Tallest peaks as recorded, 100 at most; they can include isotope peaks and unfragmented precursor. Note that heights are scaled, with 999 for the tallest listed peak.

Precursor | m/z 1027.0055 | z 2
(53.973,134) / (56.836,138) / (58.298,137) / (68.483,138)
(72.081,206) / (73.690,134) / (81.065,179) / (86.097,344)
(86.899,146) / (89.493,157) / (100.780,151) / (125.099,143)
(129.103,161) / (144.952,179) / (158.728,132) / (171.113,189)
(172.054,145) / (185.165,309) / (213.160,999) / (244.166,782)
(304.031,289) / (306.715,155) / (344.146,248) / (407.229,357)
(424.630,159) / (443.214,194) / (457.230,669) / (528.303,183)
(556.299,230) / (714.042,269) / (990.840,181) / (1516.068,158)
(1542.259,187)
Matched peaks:
mz,ion
72.081,imm V
86.097,imm L/I
129.103,y(1)-18
171.113,int GL
185.165,a(2)
213.160,b(2)
244.166,y(2)
344.146,int VED
407.229,y(3)
443.214,int VEDV
457.230,b(4)
528.303,a(5)
556.299,b(5)
Possible identities:
1. LVEDVGLDGLDIDYEYPK [0.90]
Formula: C93H141N19O33
Theoretical neutral mass: 2051.9939 Da
From protein: chitinase (CNAG_03412, J9VT91)
Position in protein: 187-204

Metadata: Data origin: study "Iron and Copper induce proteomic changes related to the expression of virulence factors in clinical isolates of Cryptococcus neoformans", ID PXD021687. Sample origin: Cryptococcus neoformans VNI. Protease: trypsin. Data acquired on Q Exactive HF.